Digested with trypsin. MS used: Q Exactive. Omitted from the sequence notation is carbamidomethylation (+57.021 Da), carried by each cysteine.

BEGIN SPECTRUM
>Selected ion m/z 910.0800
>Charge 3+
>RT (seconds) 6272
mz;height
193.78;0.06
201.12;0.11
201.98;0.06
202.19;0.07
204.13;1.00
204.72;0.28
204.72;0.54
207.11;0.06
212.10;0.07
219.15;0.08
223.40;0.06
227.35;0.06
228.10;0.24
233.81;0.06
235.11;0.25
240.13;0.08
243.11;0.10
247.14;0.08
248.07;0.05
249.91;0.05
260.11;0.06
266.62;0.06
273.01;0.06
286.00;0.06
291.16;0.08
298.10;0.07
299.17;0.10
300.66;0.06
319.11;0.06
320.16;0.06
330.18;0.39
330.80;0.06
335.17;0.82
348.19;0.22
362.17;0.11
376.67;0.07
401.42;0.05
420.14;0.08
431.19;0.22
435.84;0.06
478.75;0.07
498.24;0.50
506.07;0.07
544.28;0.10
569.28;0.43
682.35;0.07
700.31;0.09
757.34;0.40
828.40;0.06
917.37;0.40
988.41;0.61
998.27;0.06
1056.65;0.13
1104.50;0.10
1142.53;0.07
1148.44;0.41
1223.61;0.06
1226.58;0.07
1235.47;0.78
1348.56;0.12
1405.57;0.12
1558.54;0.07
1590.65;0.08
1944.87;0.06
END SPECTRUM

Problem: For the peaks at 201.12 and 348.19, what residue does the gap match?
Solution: The spacing comes out at 147.07. That corresponds to phenylalanine (F), residue mass 147.07.

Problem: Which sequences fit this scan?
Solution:
1) LSFVDFATGSLGQGLSCACGMAYMGK, very strong

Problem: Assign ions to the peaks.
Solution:
* 201.12 = b2+
* 204.13 = y2+
* 207.11 = SF-CO internal
* 219.15 = FV-CO internal
* 235.11 = SF internal
* 243.11 = GQG internal
* 247.14 = FV internal
* 248.07 = SC internal
* 260.11 = GMA internal
* 299.17 = LGQ internal
* 319.11 = SCA internal
* 320.16 = FAT internal
* 330.18 = b3-H2O+
* 335.17 = y3+
* 348.19 = b3+
* 362.17 = FVD internal
* 420.14 = ACGM internal
* 498.24 = y4+
* 544.28 = b5-H2O+
* 569.28 = y5+
* 700.31 = y6+
* 757.34 = y7+
* 917.37 = y8+
* 988.41 = y9+
* 1148.44 = y10+
* 1235.47 = y11+
* 1348.56 = y12+
* 1405.57 = y13+
* 1590.65 = y15+

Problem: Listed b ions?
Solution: b2 and b3.

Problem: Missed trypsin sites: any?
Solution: The peptide contains none.